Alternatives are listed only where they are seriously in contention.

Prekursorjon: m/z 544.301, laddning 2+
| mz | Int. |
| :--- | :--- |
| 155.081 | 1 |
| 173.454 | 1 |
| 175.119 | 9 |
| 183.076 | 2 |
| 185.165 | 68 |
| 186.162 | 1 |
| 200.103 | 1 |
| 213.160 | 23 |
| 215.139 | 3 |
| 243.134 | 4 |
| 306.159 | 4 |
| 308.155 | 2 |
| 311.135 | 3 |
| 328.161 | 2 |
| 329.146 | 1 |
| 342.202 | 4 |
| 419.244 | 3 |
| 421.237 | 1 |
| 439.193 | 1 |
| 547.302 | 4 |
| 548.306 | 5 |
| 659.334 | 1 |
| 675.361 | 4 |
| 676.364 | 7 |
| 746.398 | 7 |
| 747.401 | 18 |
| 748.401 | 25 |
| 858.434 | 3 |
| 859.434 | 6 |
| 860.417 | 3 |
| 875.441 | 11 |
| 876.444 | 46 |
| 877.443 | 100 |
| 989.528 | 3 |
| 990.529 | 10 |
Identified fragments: 175.12: y1+, 185.17: a2+, 213.16: b2+, 306.16: y2+, 311.14: int(EAQ-H2O), 328.16: int(AQQ), 329.15: int(EAQ), 342.20: b3+, 419.24: y3+, 547.30: y4+, 675.36: y5+, 746.40: y6+, 875.44: y7+
Call: VIEAQQLMR (high)
Modified residues: none; Explained intensity: 37%; Cleavages seen: 7 of 8; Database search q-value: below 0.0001; Protein: Aspartate ammonia-lyase (aspA2, A0AA86E0R0); Observed mass: 1086.587 Da

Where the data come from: The study's record names Sulfurospirillum multivorans and Sulfurospirillum cavolei NBRC 109482. Conditions of this sample: material: cells; extract: crude extract, short SDS gel cleanup. The sample was digested using trypsin. The fragmentation method was HCD, and the measurements were made on Orbitrap Fusion.